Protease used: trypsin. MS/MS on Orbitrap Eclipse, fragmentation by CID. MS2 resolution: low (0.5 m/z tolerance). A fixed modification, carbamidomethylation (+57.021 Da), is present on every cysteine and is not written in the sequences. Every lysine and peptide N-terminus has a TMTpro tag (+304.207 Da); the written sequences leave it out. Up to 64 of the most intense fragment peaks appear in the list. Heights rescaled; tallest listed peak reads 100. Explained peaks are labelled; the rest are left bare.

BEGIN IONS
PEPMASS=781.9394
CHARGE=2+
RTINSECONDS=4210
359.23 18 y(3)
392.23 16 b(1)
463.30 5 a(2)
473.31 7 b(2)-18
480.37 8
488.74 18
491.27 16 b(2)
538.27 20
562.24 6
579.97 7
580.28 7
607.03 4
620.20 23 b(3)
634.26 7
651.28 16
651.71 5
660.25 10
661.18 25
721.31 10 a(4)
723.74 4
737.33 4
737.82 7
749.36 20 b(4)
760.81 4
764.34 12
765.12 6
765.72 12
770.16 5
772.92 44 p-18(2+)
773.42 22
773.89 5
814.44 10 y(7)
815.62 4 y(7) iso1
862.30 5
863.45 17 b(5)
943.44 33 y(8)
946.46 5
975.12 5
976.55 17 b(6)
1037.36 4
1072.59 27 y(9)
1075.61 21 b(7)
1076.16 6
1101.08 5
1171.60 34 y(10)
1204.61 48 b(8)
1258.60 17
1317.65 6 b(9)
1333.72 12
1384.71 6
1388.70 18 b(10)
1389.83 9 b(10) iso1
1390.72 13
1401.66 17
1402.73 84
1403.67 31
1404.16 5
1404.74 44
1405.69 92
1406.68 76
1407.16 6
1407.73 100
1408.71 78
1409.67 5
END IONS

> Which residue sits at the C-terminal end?
That is arginine (R).

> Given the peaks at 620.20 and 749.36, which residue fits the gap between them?
It works out to 129.16, which fits glutamate (E) (residue mass 129.04).

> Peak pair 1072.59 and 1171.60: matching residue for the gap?
Gap of 99.01 observed, consistent with residue mass 99.07 for valine (V).

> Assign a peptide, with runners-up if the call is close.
{"SVEENLVEIAR": 0.99}

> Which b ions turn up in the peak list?
b1, b2, b3, b4, b5, b6, b7, b8, b9 and b10.

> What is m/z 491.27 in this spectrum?
The m/z 491.27 peak is b(2), meaning the first 2 residues (SV), charge 1+.

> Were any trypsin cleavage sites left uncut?
None were missed.

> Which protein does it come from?
Transcriptional regulator, TetR family (KY5_4775, A0A291QEB0), residues 79 to 89.